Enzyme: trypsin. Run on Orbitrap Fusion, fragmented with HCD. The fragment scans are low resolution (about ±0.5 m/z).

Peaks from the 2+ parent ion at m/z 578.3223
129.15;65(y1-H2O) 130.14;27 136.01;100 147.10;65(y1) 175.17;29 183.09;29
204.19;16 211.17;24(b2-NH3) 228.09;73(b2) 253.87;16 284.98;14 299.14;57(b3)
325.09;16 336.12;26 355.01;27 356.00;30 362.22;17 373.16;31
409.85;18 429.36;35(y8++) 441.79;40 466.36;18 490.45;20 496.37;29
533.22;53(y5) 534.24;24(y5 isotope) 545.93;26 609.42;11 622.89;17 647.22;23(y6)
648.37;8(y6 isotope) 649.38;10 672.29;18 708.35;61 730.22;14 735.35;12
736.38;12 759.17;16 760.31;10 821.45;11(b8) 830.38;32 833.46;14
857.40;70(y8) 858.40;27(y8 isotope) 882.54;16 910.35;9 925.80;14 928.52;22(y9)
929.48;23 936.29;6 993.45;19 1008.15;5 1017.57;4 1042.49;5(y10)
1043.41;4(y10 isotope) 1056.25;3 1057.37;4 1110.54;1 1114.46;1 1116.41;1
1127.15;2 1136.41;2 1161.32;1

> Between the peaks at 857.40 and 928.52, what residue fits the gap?
The interval measures 71.12 and matches alanine (A), residue mass 71.04.

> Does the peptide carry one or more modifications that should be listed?
Negative.

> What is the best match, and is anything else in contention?
LNAPLNPTTSK [secure]

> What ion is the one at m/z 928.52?
m/z 928.52, ion y9, the last 9 residues (APLNPTTSK), charge 1+.

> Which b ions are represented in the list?
b2, b3 and b8.